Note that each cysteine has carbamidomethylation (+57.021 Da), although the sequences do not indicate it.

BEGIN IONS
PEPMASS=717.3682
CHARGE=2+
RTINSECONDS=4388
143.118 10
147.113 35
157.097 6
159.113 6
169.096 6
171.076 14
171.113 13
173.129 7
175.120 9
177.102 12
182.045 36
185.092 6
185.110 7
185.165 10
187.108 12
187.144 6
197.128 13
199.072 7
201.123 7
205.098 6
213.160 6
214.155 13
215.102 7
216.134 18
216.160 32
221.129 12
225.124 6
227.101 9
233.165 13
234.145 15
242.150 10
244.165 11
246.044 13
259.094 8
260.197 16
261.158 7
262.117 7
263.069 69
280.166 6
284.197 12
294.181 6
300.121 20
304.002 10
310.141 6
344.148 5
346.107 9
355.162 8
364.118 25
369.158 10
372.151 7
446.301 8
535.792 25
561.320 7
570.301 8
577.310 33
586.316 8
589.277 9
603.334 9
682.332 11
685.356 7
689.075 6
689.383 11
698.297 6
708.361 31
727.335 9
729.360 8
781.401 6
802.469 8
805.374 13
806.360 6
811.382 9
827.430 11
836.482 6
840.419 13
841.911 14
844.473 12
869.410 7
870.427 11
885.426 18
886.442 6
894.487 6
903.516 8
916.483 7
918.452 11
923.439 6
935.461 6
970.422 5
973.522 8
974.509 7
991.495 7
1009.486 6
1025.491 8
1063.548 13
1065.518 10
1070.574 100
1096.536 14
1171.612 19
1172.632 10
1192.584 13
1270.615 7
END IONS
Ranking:
1. QLECTLQDLVSK, 0.99
Formula: C60H104N16O22S
Mass error: -0.9 ppm
Intensity explained: 16%
Source protein: Nesprin-2 (SYNE2, F1MF78)
Species: Bos taurus
Precursor neutral mass: 1432.722 Da
Residues whose order the peaks leave open: Q1-L2, L9-V10
Peak labels: 147.11 y1; 214.16 a2; 216.13 y2-H2O; 225.12 b2-NH3; 234.15 y2; 242.15 b2; 446.30 y4; 561.32 y5; 689.38 y6; 708.36 p-H2O²⁺; 802.47 y7; 903.52 y8; 970.42 b8-H2O; 1063.55 y9; 1192.58 y10
Probably co-isolated: DM[Oxidation]TPEQLDDILK/2 at m/z 717.34, with 260.20 y2; 263.07 b2; 364.12 b3; 603.33 y5; 844.47 y7; 973.52 y8; 1070.57 y9

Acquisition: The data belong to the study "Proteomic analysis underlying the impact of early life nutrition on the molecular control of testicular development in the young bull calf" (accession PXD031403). Sample source (organism): Bos taurus. Sample details: material: testes parenchyma. Protease used: trypsin. Acquisition: HCD on Q Exactive.